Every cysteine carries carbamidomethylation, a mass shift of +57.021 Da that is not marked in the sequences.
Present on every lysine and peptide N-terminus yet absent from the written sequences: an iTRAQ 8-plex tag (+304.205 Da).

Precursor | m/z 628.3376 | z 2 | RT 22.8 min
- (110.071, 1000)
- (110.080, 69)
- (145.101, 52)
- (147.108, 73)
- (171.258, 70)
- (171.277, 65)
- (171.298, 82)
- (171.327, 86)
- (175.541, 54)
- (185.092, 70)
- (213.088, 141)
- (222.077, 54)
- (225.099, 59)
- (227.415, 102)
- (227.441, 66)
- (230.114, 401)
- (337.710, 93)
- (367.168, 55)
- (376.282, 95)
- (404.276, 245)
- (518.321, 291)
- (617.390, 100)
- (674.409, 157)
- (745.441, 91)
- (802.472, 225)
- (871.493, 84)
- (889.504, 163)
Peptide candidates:
#1 VNVGAGSHPN	almost certain
Modifications: only the fixed ones | Elemental formula: C46[13C]7H86N17[15N]O17 | Calculated mass: 1254.6624 Da | Precursor error: -1.4 ppm | Matched intensity: 75% | Backbone bonds with an ion: 8 of 9 | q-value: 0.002 | Termini: one end was not made by the enzyme
Fragment ions: imm. H = 110.071; y2 = 230.114; b2 = 518.321; b1 = 404.276; b6 = 802.472; b7 = 889.504; b4 = 674.409; y2-NH3 = 213.088; b3 = 617.390; a1 = 376.282; b5 = 745.441; b7-H2O = 871.493; y3 = 367.168

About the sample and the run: The sample was obtained from Capra hircus. The sample: strain: Anhui white goat; material: ovary; itraq mix: prepubertal and pubertal ovaries. Digestion of the proteins employed trypsin. The experiment used Q Exactive HF as its mass spectrometer.